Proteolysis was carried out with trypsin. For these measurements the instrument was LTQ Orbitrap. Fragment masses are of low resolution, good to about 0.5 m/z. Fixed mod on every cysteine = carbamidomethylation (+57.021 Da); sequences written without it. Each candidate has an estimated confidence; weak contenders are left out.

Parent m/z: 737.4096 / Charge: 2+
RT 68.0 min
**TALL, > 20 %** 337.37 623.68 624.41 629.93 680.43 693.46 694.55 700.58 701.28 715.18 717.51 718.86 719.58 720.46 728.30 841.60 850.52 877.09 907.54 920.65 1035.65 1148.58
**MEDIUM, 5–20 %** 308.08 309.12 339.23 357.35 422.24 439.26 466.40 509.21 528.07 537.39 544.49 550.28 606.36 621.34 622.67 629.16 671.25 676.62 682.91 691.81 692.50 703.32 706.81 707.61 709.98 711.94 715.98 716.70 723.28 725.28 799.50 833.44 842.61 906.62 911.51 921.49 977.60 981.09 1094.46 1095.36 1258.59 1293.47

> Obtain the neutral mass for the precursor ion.
Mass (neutral) 1472.805 Da, computed as (m/z − 1.00728) × 2.

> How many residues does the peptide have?
14 residues long.

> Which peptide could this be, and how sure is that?
* NPNLQGLLSAEGVR[Label:13C(6)] [99%]

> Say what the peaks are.
mz,ion
728.30,precursor-H2O++
1148.58,y11+
1035.65,y10+
624.41,y6+ or b6+
907.54,y9+
680.43,y13++
850.52,y8+ or b8+
337.37,y3+
537.39,y5+
833.44,b8-NH3+ or y8-NH3+
439.26,b4+
422.24,b4-NH3+
550.28,b5-NH3+
466.40,y4+